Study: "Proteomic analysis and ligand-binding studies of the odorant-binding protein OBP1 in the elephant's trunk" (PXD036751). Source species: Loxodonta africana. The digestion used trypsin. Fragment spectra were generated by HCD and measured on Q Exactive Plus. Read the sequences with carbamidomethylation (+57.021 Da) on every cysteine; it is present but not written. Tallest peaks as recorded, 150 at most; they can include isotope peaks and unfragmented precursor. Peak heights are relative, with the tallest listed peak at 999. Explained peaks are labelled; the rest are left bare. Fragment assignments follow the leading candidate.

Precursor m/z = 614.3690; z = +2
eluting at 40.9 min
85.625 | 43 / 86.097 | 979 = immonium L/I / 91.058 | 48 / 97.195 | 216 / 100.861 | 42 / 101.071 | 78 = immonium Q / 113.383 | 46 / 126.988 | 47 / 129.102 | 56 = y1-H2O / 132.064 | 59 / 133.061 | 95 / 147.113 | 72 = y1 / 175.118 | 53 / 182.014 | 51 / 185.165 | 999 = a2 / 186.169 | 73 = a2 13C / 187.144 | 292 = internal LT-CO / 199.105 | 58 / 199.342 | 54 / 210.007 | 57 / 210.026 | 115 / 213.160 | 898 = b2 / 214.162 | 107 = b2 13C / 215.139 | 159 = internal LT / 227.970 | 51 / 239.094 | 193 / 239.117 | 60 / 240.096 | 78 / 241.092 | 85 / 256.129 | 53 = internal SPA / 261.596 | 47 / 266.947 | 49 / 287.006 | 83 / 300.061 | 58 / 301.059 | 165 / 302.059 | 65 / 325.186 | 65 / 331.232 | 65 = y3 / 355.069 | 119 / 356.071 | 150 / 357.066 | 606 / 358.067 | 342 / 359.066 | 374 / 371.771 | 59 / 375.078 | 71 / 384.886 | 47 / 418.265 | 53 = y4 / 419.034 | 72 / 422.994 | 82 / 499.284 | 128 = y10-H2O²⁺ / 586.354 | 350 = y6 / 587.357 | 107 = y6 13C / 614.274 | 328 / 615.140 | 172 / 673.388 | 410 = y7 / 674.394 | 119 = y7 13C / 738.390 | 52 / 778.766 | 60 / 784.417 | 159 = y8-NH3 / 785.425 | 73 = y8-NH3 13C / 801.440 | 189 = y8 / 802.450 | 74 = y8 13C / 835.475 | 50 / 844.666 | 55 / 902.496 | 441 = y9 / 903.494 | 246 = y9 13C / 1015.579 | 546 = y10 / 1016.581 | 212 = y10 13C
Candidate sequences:
- IVLTQSPASLAK (50%)
- IVITQSPASLAK (50%)
Mass alone cannot separate the I and L versions.
Observed mass: 1226.723 Da